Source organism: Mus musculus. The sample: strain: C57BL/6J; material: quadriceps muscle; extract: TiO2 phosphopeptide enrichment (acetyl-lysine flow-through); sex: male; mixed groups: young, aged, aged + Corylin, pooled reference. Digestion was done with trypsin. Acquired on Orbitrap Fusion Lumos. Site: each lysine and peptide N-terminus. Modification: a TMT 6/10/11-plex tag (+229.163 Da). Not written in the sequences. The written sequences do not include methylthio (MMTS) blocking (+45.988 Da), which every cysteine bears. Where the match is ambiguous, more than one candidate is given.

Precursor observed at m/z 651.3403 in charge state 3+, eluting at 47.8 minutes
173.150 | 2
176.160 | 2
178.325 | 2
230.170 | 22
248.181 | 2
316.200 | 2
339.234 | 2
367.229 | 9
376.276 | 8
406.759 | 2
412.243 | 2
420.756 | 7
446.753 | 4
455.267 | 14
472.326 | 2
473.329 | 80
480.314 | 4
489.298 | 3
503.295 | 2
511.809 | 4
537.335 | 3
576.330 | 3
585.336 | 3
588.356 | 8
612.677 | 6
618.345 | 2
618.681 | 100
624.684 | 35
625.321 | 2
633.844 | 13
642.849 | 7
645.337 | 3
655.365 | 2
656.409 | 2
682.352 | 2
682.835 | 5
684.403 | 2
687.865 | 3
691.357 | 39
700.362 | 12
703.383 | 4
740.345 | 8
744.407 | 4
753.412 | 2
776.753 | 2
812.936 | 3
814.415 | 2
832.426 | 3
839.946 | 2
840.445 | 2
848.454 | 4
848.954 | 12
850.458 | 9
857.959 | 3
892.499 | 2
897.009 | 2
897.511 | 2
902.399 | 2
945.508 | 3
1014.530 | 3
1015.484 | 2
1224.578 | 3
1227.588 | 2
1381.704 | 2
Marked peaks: 376.276 [y1], 473.329 [y2], 588.356 [y3], 703.383 [y4], 832.426 [y5], 945.508 [y6], 367.229 [b1], 480.314 [b2], 537.335 [b3], 684.403 [b4], 420.756 [b5^2], 625.321 [b8^2], 682.835 [b9^2], 740.345 [b10^2], 814.415 [y5-H2O], 1014.530 [y7-H3PO4], 687.865 [y10-H3PO4^2], 744.407 [y11-H3PO4^2], 412.243 [b5-NH3^2], 455.267 [b6-H3PO4^2], 511.809 [b7-H3PO4^2], 576.330 [b8-H3PO4^2], 633.844 [b9-H3PO4^2], 1381.704 [b10-H3PO4], 691.357 [b10-H3PO4^2], 339.234 [a1], 656.409 [a4], 618.681 [p-H3PO4^3], 645.337 [p-H2O^3], 230.170 [tag ion]
Sequence: HIGFRS(ph)LEDDPK, probability 99%
Formula: C78[13C]8H137N20[15N]2O27P | Intensity explained: 72% | Species: Mus musculus | Order not shown by the fragments: none